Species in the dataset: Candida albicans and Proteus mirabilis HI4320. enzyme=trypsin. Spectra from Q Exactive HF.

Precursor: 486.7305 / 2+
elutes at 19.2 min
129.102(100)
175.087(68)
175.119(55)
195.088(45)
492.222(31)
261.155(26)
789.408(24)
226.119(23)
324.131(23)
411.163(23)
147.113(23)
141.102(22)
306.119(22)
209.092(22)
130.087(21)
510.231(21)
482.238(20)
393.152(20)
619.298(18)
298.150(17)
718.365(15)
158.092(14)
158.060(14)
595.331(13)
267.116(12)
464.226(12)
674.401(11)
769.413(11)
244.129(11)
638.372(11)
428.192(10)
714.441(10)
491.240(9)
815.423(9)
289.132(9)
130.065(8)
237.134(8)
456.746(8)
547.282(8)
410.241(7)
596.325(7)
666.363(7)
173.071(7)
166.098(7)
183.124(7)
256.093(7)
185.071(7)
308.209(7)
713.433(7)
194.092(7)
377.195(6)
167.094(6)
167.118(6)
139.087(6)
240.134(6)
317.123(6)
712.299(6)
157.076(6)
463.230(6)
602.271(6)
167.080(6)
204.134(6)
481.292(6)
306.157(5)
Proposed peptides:
1. HGESVW[+15.9949]NK, probable, 90%
Molecular formula: C42H61N13O14; Calculated mass: 971.4461 Da; Mass error: +0.4 ppm; Explained intensity: 41%; Backbone bonds with an ion: 6 of 7; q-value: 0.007; Source protein: 2,3-bisphosphoglycerate-dependent phosphoglycerate mutase (gpmA, B4EST0); Position in protein: 11-18
Identified fragments:
y1-H2O 129.102
y1-NH3 130.087
y1 147.113
a2 167.094
b2 195.088
y2-NH3 244.129
y2 261.155
b3-H2O 306.119
b3 324.131
b4-H2O 393.152
b4 411.163
y3 463.230
a5 482.238
b5-H2O 492.222
b5 510.231
b6 712.299